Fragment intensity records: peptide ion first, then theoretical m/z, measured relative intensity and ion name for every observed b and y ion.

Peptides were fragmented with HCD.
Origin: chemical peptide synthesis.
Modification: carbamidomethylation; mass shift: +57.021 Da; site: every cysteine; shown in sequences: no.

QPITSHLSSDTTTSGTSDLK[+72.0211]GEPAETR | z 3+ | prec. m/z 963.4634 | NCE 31
175.119:7.23 <y1>
226.119:1.70 <b2>
276.167:14.47 <y2>
287.153:2.11 <y5^2>
332.674:0.99 <b6^2>
339.203:2.51 <b3>
405.209:9.39 <y3>
440.250:1.96 <b4>
476.246:1.99 <y4>
476.248:1.99 <b9^2>
480.243:1.72 <y8^2>
536.785:3.95 <y9^2>
573.299:87.16 <y5>
702.342:15.04 <y6>
759.363:100.00 <y7>
760.365:33.45 <y14^2>
777.425:2.98 <b7>
861.413:1.53 <y16^2>
959.479:48.14 <y8>
965.455:1.00 <b19^2>
1066.516:0.98 <b10>
1072.563:9.86 <y9>
1187.590:16.14 <y10>
1268.612:3.27 <b12>
1274.622:21.78 <y11>
1375.670:7.73 <y12>
1432.691:8.97 <y13>
1513.713:1.98 <b15>
1519.724:4.63 <y14>
1620.771:0.85 <y15>
1929.904:0.73 <b19>

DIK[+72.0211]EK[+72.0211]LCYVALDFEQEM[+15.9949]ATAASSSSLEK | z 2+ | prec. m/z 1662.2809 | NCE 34
147.113:6.52 <y1>
229.118:10.52 <b2>
276.155:15.98 <y2>
389.239:14.87 <y3>
429.234:100.00 <b3>
476.271:29.71 <y4>
558.277:56.10 <b4>
563.304:38.60 <y5>
650.336:38.01 <y6>
737.368:95.51 <y7>
758.393:88.18 <b5>
808.405:67.87 <y8>
871.477:53.71 <b6>
879.442:50.73 <y9>
980.490:41.94 <y10>
1051.527:30.27 <y11>
1198.562:16.44 <y12>
1223.064:19.04 <b19^2>
1227.046:16.44 <y22^2>
1327.605:13.77 <y13>
1731.774:10.66 <y16>
1846.801:11.96 <y17>
1959.885:6.26 <y18>

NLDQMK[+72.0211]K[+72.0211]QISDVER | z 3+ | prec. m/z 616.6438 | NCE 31
175.119:83.15 <y1>
228.134:47.66 <b2>
303.148:0.50 <y5^2>
304.162:8.88 <y2>
343.161:12.82 <b3>
403.230:34.28 <y3>
471.220:15.08 <b4>
501.750:8.39 <b7^2>
518.257:25.42 <y4>
523.777:14.83 <y8^2>
602.260:15.25 <b5>
605.289:100.00 <y5>
622.321:4.96 <b9^2>
623.836:7.92 <y9^2>
665.837:2.33 <b10^2>
689.356:15.45 <y10^2>
718.373:45.17 <y6>
802.376:9.56 <b6>
837.406:2.01 <b13^2>
846.432:28.76 <y7>
867.441:3.30 <y13^2>
1002.492:2.16 <b7>
1046.548:11.81 <y8>
1130.551:2.50 <b8>

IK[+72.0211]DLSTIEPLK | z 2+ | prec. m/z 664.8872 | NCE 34
147.113:23.19 <y1>
260.197:7.63 <y2>
314.207:38.70 <b2>
357.250:98.97 <y3>
429.234:54.35 <b3>
486.292:15.77 <y4>
542.318:4.93 <b4>
599.376:7.74 <y5>
608.345:6.26 <y10^2>
629.350:1.75 <b5>
700.424:11.60 <y6>
730.398:2.30 <b6>
787.456:45.92 <y7>
900.540:26.88 <y8>
1015.567:100.00 <y9>
1215.683:16.67 <y10>

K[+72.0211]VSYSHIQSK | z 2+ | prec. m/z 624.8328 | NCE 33
147.113:4.06 <y1>
234.145:12.88 <y2>
300.192:21.08 <b2>
350.193:1.13 <y6^2>
362.203:10.46 <y3>
387.224:12.82 <b3>
387.693:1.59 <b6^2>
431.725:0.90 <y7^2>
475.241:5.23 <y8^2>
475.287:12.01 <y4>
524.775:0.81 <y9^2>
612.346:12.13 <y5>
699.378:18.07 <y6>
774.378:7.89 <b6>
862.442:16.04 <y7>
887.462:5.51 <b7>
949.474:100.00 <y8>
1015.521:4.59 <b8>
1048.542:16.96 <y9>
1102.553:1.18 <b9>

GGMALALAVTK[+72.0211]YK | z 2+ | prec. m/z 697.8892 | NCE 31
115.050:13.44 <b2>
147.113:80.03 <y1>
246.091:90.38 <b3>
317.128:94.78 <b4>
430.212:52.78 <b5>
483.287:9.12 <y8^2>
501.249:52.98 <b6>
510.292:58.59 <y3>
611.340:43.38 <y4>
614.333:4.28 <b7>
710.408:50.78 <y5>
781.445:94.58 <y6>
784.439:3.38 <b9>
894.529:68.80 <y7>
965.567:100.00 <y8>
1078.651:29.03 <y9>
1085.602:2.76 <b11>
1149.688:13.84 <y10>

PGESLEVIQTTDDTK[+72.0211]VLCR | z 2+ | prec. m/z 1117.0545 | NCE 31
175.119:100.00 <y1>
284.124:38.67 <b3>
371.156:16.85 <b4>
484.240:13.93 <b5>
613.283:59.91 <b6>
712.351:72.56 <b7>
747.418:2.89 <y5>
825.435:39.72 <b8>
931.980:12.09 <y15^2>
953.494:12.95 <b9>
963.493:4.35 <y7>
1040.017:11.40 <y17^2>
1155.589:2.93 <b11>
1179.567:13.11 <y9>
1270.616:2.66 <b12>
1385.643:6.41 <b13>
1486.691:1.66 <b14>

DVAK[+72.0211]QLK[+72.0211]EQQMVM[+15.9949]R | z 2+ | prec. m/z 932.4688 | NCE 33
175.119:75.15 <y1>
215.103:73.97 <b2>
286.140:34.86 <b3>
322.154:38.26 <y2>
421.223:28.44 <y3>
486.256:55.03 <b4>
552.263:38.13 <y4>
614.314:19.85 <b5>
680.322:37.50 <y5>
727.398:25.81 <b6>
808.380:50.05 <y6>
874.955:11.52 <y13^2>
927.515:11.22 <b7>
937.423:90.72 <y7>
1137.539:92.82 <y8>
1250.623:100.00 <y9>
1378.682:67.24 <y10>
1578.798:9.77 <y11>

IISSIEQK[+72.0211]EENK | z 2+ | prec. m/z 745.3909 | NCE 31
147.113:4.97 <y1>
227.175:54.44 <b2>
261.156:9.99 <y2>
314.207:9.05 <b3>
390.198:5.62 <y3>
401.239:3.47 <b4>
424.211:1.16 <y6^2>
486.274:0.99 <b8^2>
519.241:7.89 <y4>
545.275:7.12 <y8^2>
719.357:12.49 <y5>
847.416:11.44 <y6>
976.458:55.18 <y7>
1089.542:7.04 <y8>
1176.574:23.49 <y9>
1263.606:100.00 <y10>
1376.690:9.90 <y11>

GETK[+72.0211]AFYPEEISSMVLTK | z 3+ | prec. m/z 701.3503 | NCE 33
147.113:29.96 <y1>
187.071:21.73 <b2>
248.160:34.99 <y2>
288.119:6.38 <b3>
361.245:42.87 <y3>
460.313:13.49 <y4>
488.235:4.85 <b4>
559.272:12.83 <b5>
591.353:12.40 <y5>
617.323:32.64 <y11^2>
669.317:4.50 <b11^2>
678.385:31.42 <y6>
698.855:5.02 <y12^2>
706.341:24.39 <b6>
765.417:100.00 <y7>
869.404:23.29 <b7>
878.502:33.64 <y8>
1007.544:41.67 <y9>
1136.587:22.05 <y10>
1224.542:8.37 <b10>
1233.640:23.36 <y11>